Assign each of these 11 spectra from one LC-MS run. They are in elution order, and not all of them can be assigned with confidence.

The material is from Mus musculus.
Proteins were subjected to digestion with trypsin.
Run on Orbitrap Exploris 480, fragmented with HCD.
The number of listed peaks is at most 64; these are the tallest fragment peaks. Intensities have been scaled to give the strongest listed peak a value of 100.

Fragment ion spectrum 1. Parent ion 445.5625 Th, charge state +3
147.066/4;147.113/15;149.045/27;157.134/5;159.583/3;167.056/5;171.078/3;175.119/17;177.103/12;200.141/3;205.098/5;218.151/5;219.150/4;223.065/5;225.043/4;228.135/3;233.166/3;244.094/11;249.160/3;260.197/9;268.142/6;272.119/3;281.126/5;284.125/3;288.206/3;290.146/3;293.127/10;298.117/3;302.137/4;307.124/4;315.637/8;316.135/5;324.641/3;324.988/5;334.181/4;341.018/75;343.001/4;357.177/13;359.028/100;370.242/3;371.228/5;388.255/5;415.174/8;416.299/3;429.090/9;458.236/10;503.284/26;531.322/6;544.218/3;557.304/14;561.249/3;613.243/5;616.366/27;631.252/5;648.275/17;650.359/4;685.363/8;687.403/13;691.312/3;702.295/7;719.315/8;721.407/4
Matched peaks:
  616.366 y5
  503.284 y4
  648.275 b5
  147.113 y1
  357.177 internal LDQ
  687.403 y6
  260.197 y2
  719.315 b6
  415.174 b3-17
  315.637 b5-18^2
  268.142 b2-17
  371.228 y3-17
  388.255 y3
  281.126 b4^2
  631.252 b5-17
  561.249 b4
  544.218 b4-17
  370.242 y3-18
  324.641 b5^2
  272.119 b4-18^2
Best hit: QRM(ox)ESALDQLK
Probability: 0.99
Molecular formula: C54H95N17O20S
Precursor mass error: -0.2 ppm
Intensity explained: 31%
Bonds covered: 7 of 10
Source protein: Transaldolase (Taldo1, Q93092)
Position in protein: 9-19
Measured neutral mass: 1333.666 Da
Residues the ladder does not order: Q1-E4

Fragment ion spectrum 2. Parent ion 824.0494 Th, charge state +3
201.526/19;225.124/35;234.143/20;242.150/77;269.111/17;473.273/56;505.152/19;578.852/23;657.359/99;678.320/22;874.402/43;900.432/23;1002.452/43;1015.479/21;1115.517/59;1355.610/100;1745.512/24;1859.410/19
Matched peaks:
  1355.610 y13
  657.359 y7
  242.150 b2
  473.273 y5
  1002.452 b8
  874.402 b7
  225.124 b2-17
  900.432 y9
  678.320 y13^2
  1015.479 y10
  234.143 y2
Best hit: IQMDEEKQIPDQDENPSPAASK
Probability: 0.90
Molecular formula: C102H164N28O41S
Precursor mass error: -2.7 ppm
Intensity explained: 75%
Bonds covered: 9 of 21
Source protein: Serine/threonine-protein kinase 10 (Stk10, O55098)
Position in protein: 421-442
Measured neutral mass: 2469.126 Da
Residues the ladder does not order: I1-Q2, M3-K7, P10-Q12, E14-N15, P16-S17, P18-A20, S21-K22

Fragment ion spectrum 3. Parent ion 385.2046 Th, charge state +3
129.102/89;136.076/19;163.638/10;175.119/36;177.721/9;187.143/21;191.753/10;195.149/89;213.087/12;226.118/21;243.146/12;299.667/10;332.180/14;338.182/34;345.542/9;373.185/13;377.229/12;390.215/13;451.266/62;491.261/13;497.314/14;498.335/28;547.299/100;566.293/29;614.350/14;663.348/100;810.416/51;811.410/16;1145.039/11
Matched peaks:
  663.348 y5
  451.266 y3
  810.416 y6
  175.119 y1
  338.182 y2
  566.293 y4
  136.076 imm Y
  332.180 y5^2
  491.261 b4
  390.215 internal NKF
  213.087 internal PD
  243.146 internal NK
Best hit: TNKFPDLYR
Probability: 0.99
Molecular formula: C53H80N14O15
Precursor mass error: -0.7 ppm
Intensity explained: 45%
Bonds covered: 6 of 8
Measured neutral mass: 1152.592 Da
Residues the ladder does not order: T1-K3

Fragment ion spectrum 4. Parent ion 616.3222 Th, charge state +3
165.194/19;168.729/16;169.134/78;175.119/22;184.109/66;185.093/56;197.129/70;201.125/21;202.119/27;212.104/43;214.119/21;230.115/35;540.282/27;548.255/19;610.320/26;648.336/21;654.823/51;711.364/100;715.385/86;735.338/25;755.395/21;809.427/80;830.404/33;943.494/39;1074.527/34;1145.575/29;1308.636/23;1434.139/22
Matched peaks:
  711.364 y12^2
  715.385 y6
  809.427 y14^2
  169.134 internal PV-28
  197.129 internal PV
  654.823 y11^2
  212.104 b2-18
  943.494 y8
  230.115 b2
  1074.527 y9
  830.404 y7
  1145.575 y10
  202.119 a2
  610.320 parent-18^3
  1308.636 y11
Best hit: QTPVLYAMLDHSRSTK
Probability: 0.99
Molecular formula: C80H131N23O25S
Precursor mass error: +2.2 ppm
Intensity explained: 68%
Bonds covered: 8 of 15
Source protein: Myelin protein P0 (Mpz, P27573)
Position in protein: 215-230
Measured neutral mass: 1845.945 Da
Residues the ladder does not order: Q1-T2, P3-V4, H11-K16

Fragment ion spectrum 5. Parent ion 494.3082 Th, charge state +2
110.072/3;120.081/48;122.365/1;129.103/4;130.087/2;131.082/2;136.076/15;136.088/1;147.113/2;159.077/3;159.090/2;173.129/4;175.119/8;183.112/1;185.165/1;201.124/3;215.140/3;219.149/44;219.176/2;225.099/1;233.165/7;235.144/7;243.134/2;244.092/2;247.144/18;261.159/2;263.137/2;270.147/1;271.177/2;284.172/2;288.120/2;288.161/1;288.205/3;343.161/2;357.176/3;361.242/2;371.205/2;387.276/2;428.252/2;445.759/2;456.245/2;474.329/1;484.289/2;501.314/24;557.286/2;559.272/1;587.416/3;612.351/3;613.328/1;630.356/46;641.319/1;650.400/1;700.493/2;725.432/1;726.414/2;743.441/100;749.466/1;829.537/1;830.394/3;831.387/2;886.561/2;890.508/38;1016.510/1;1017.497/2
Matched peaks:
  129.103 y1-18
  159.077 b2
  587.416 y5
  886.561 y8
  147.113 y1
  700.493 y6
  288.120 b3
  131.082 a2
  130.087 y1-17
  361.242 y3
  474.329 y4
  829.537 y7
Best hit: TGEILLTLK
Probability: 0.90
Molecular formula: C45H82N10O14
Precursor mass error: +0.7 ppm
Intensity explained: 6%
Bonds covered: 7 of 8
Source protein: Toll-like receptor 2 (Tlr2, Q9QUN7)
Position in protein: 405-413
Measured neutral mass: 986.602 Da
Residues the ladder does not order: T7-L8
Probable co-eluting peptide: VFLENVIR/2 at m/z 495.29, with y1 175.119, b2 247.144, y2 288.205, y4 501.314, y5 630.356, y6 743.441, y7 890.508

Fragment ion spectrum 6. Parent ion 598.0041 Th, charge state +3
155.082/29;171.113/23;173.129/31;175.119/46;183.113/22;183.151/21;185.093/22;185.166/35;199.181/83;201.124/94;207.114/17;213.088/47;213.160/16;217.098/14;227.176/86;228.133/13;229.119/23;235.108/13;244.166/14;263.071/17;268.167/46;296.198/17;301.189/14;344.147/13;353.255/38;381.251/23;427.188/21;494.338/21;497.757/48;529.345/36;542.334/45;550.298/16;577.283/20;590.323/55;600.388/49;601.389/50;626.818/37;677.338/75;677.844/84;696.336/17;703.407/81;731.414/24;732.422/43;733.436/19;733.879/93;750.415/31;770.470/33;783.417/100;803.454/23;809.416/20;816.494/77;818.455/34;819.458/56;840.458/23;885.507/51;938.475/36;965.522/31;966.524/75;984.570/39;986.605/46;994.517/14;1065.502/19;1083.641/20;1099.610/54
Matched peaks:
  783.417 y14^2
  733.879 y13^2
  227.176 b2
  677.844 y12^2 13C
  199.181 a2
  677.338 y12^2
  175.119 y1
  626.818 y11^2
  577.283 y10^2
  1065.502 y9-17
Best hit: LLVITVATAETEGYRR
Probability: 0.90
Molecular formula: C79H134N22O25
Precursor mass error: +0.8 ppm
Intensity explained: 26%
Bonds covered: 6 of 15
Source protein: Multifunctional procollagen lysine hydroxylase and glycosyltransferase LH3 (Plod3, Q9R0E1)
Position in protein: 42-57
Measured neutral mass: 1790.990 Da
Residues the ladder does not order: A7-R15

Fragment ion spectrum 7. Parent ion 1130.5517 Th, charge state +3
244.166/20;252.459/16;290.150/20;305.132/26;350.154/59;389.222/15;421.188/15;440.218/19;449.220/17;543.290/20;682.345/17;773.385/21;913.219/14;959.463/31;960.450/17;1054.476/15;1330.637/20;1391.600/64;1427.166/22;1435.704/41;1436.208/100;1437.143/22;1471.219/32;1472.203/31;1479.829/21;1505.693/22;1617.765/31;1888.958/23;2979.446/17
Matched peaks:
  1436.208 y27^2 13C
  1391.600 y13
  350.154 b3
  1435.704 y27^2
  1471.219 y28^2
  959.463 b9
  1617.765 y15
  773.385 y7
  543.290 y5
  244.166 y2
  440.218 internal PDVQ
  682.345 internal PDVQIE
  449.220 b4
Best hit: FAMVAPDVQIEDGKGTILISSEEGETEANNPK
Probability: 0.90
Molecular formula: C145H233N37O54S
Precursor mass error: -0.3 ppm
Intensity explained: 60%
Bonds covered: 9 of 31
Source protein: SUMO-activating enzyme subunit 2 (Uba2, Q9Z1F9)
Position in protein: 471-502
Measured neutral mass: 3388.633 Da
Residues the ladder does not order: F1-M3, P6-Q9, I10-I17, S20-E25, T26-E27, A28-N30, P31-K32

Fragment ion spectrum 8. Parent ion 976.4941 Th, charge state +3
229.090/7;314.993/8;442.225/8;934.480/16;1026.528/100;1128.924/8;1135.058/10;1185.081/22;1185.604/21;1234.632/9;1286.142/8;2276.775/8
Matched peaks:
  1026.528 y18^2
  1185.081 y21^2
  934.480 y16^2
  1234.632 y22^2
  442.225 b5-18
Best hit: GTTVTVTTDPSPPTITIPEELREGMER
Probability: 0.60
Next best: other (confidence 0.40)
Measured neutral mass: 2926.460 Da

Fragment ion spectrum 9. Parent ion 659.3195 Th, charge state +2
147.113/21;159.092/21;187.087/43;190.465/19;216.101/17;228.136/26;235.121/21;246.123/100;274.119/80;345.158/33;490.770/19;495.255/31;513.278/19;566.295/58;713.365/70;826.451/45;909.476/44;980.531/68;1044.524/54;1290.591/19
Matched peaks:
  246.123 a2
  274.119 b2
  713.365 y7
  566.295 y6
  1044.524 y10
  826.451 y8
  345.158 b3
  495.255 y5
  159.092 imm W
  147.113 y1
  216.101 internal ASG
Best hit: SWAM(ox)LFASGGFK
Probability: 0.99
Molecular formula: C62H88N14O16S
Precursor mass error: +1.6 ppm
Intensity explained: 66%
Bonds covered: 7 of 11
Source protein: Lambda-crystallin homolog (Cryl1, Q99KP3)
Position in protein: 20-31
Measured neutral mass: 1316.624 Da
Residues the ladder does not order: S1-W2, S8-F11

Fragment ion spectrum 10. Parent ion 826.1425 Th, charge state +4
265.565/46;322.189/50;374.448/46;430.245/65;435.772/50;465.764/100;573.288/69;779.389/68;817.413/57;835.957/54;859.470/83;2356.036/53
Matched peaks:
  465.764 b11^2
  573.288 y4
  430.245 b10^2
  322.189 b3
Best hit: ALHPAAAGVAAAASTEFENAESEADFSIHFNR
Probability: 0.60
Next best: other (confidence 0.40)
Measured neutral mass: 3300.541 Da

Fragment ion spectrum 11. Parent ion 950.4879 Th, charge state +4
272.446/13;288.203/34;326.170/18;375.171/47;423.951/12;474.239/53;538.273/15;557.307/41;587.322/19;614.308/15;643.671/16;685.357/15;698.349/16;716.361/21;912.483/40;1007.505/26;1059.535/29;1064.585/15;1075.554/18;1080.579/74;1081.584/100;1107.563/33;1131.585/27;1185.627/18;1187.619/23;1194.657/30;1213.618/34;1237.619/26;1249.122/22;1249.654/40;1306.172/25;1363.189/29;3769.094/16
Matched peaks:
  474.239 b4
  375.171 b3
  557.307 internal EWLK
  912.483 b8
  1213.618 y21^2
  1059.535 y9
  1306.172 y23^2
  1187.619 y10
  1249.122 y22^2
  716.361 internal PDLYLN
  587.322 b5
  326.170 internal IPD
  1075.554 b9
Best hit: NIM(ox)VIPDLYLNAGGVTVSYFEWLKNLNHVSYGR
Probability: 0.90
Molecular formula: C175H264N44O49S
Precursor mass error: -0.4 ppm
Intensity explained: 41%
Bonds covered: 10 of 32
Source protein: Glutamate dehydrogenase 1, mitochondrial (Glud1, P26443)
Position in protein: 421-453
Measured neutral mass: 3797.922 Da
Residues the ladder does not order: N1-M3, P6-L8, G13-L23, N25-R33